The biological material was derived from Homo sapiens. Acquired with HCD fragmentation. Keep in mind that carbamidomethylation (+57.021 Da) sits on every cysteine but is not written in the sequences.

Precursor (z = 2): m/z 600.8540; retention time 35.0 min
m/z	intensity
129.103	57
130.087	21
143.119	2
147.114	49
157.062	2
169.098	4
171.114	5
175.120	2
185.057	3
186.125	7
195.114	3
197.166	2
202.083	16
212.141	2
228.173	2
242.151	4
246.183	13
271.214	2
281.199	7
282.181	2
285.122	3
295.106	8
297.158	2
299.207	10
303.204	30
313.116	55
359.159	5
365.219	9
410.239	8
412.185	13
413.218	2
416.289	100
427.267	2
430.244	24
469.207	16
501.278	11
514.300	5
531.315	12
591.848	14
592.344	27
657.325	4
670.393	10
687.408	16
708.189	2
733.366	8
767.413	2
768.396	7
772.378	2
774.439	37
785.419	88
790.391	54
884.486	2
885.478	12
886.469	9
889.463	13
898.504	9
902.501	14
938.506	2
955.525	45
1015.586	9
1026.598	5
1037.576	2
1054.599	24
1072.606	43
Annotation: 147.114 y(1), 246.183 y(2), 303.204 y(3), 416.289 y(4), 531.315 y(5), 687.408 y(7), 774.439 y(8), 902.501 y(9), 1015.586 y(10), 1072.606 y(11), 186.125 b(2), 299.207 b(3), 427.267 b(4), 514.300 b(5), 670.393 b(7), 785.419 b(8), 898.504 b(9), 955.525 b(10), 1054.599 b(11), 129.103 y(1)-H2O, 130.087 y(1)-NH3, 228.173 y(2)-H2O, 884.486 y(9)-H2O, 885.478 y(9)-NH3, 169.098 b(2)-NH3, 281.199 b(3)-H2O, 282.181 b(3)-NH3, 410.239 b(4)-NH3, 767.413 b(8)-H2O, 768.396 b(8)-NH3, 938.506 b(10)-NH3, 1037.576 b(11)-NH3, 271.214 a(3), 1026.598 a(11), 591.848 prec-H2O^2, 592.344 prec-NH3^2, 143.119 internal GL-CO, 171.114 internal GL, 242.151 internal LQ, 359.159 internal SGVD
Candidate peptides:
1. KGLQSGVDIGVK (confidence 99%)
Error: +5.0 ppm; Share of listed intensity explained: 73%; Source protein: Calponin-2 (CNN2, Q99439); Location: 134-145; Protein's organism: Homo sapiens; Precursor neutral mass: 1199.693 Da; Stretches of unproven order: G6-V7